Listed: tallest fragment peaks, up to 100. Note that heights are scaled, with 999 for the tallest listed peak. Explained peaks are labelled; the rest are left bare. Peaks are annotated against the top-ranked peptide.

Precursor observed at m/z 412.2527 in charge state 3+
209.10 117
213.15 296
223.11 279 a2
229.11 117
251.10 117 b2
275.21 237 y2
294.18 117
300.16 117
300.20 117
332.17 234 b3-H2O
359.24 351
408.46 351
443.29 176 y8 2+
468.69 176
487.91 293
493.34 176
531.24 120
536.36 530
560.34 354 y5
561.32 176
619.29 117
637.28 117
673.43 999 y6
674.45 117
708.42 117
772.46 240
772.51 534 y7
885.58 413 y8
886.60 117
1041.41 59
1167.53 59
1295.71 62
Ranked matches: {"YSVLVLDAVKK": "confident"}
Molecular formula: C58H99N13O16
Monoisotopic mass: 1233.7333 Da
Mass error: +2.4 ppm
Bond coverage: 6 of 10
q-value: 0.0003
Precursor neutral mass: 1233.736 Da
Residues the ladder does not order: Y1-S2, D7-V9

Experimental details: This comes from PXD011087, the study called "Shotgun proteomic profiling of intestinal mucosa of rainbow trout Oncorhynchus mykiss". Sample origin: Oncorhynchus mykiss. Recorded for this sample: material: posterior intestinal mucosa; treatment: mock exposure (sterile tryptic soya broth); time: 3 days post exposure; extract: FASP tryptic digest. The proteins were cleaved with trypsin. MS/MS acquired on TripleTOF 5600.